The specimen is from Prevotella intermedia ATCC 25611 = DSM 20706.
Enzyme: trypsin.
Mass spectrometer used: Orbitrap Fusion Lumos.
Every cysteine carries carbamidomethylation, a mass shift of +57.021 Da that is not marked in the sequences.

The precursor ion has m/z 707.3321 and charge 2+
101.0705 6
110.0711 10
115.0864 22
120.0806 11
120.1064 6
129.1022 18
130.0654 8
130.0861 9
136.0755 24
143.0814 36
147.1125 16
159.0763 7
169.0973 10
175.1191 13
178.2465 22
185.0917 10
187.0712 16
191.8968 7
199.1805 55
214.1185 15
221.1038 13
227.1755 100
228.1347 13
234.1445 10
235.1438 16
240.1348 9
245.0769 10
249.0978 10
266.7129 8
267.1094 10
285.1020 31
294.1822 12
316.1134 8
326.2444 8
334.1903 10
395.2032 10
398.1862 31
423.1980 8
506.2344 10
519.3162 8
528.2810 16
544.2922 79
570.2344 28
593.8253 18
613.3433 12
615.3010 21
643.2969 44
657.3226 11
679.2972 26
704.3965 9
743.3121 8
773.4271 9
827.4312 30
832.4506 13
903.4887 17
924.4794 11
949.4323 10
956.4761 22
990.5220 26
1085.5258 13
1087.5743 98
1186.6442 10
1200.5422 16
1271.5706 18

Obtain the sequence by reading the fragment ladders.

With m/z 707.3321 and charge 2+, the precursor has a neutral mass of 1412.650 Da.

y ions: C-terminus first, starting mass water plus a proton (19.018):
y1 147.1125: +128.0947 = K
y2 294.1822: +147.0697 = F
y4 528.2810: +234.0988 = a mass that would fit A + Y, or F + S, or H + P
y5 657.3226: +129.0416 = perhaps E
y7 827.4312: +170.1086 = a mass that would fit A + V, or G + L/I
y8 956.4761: +129.0449 = E
y9 1085.5258: +129.0497 = E
y10 1200.5422: +115.0164 = D
y11 1271.5706: +71.0284 = A
Last y ion to MH+: 142.09 = perhaps A + A

Take a proton (1.007) as the start and read the b series from the N-terminus:
b2 143.0814: +142.0741 = perhaps A + A
b3 214.1185: +71.0371 = A

That gives [gap 142.0741]ADEE[gap 170.1086][gap 129.0416][gap 234.0988]FK; these steps do not settle the rest.

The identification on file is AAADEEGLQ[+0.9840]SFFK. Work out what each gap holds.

142.0741 Da is AA, whose residues add up to 142.074.
170.1086 Da is GL, whose residues add up to 170.106.
129.0416 Da is Q[+0.9840], whose residues add up to 129.043.
234.0988 Da is SF, whose residues add up to 234.100.
Its calculated mass is 1412.646 Da, and the precursor gives 1412.650.

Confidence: 99%
What each peak is: 147.1125 is y(1), 294.1822 is y(2), 528.2810 is y(4), 657.3226 is y(5), 827.4312 is y(7), 956.4761 is y(8), 1085.5258 is y(9), 1200.5422 is y(10), 1271.5706 is y(11), 143.0814 is b(2), 214.1185 is b(3), 129.1022 is y(1)-H2O, 130.0861 is y(1)-NH3, 115.0864 is a(2), 316.1134 is internal ADE, 120.0806 is imm. F